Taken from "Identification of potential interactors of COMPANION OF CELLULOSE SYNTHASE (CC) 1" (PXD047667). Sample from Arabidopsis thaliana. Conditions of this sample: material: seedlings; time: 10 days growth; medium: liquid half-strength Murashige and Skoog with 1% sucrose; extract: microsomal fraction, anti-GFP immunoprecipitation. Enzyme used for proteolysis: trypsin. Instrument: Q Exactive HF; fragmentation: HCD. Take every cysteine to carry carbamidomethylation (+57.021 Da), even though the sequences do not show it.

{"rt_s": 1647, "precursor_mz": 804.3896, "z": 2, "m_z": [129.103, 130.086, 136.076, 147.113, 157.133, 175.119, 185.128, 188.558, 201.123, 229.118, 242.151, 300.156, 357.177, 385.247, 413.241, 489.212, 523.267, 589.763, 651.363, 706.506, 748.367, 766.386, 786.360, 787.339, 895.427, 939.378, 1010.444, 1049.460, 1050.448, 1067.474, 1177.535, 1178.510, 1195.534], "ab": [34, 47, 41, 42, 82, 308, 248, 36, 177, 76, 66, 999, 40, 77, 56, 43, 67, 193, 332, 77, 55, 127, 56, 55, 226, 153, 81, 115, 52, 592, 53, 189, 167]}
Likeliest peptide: LADLQGDEDNAYRK (confidence 99%)
Mods: none
Calculated mass: 1606.7587 Da
Error: +3.7 ppm
Intensity explained: 84%
Cleavages seen: 9 of 13
Measured neutral mass: 1606.765 Da
Termini: one end was not made by the enzyme
Order not fixed by the main ion series: L1-A2, N10-R13
Ion assignments:
129.10 → y1-H2O
130.09 → y1-NH3
136.08 → immonium Y
147.11 → y1
157.13 → a2
185.13 → b2
201.12 → int. DL-CO
229.12 → int. DL
242.15 → int. LQ
300.16 → b3
357.18 → int. DLQ
385.25 → a4
413.24 → b4
589.76 → y10-NH3^2
651.36 → y5
748.37 → y6-H2O
766.39 → y6
895.43 → y7
1010.44 → y8
1049.46 → y9-H2O
1050.45 → y9-NH3
1067.47 → y9
1177.54 → y10-H2O
1178.51 → y10-NH3
1195.53 → y10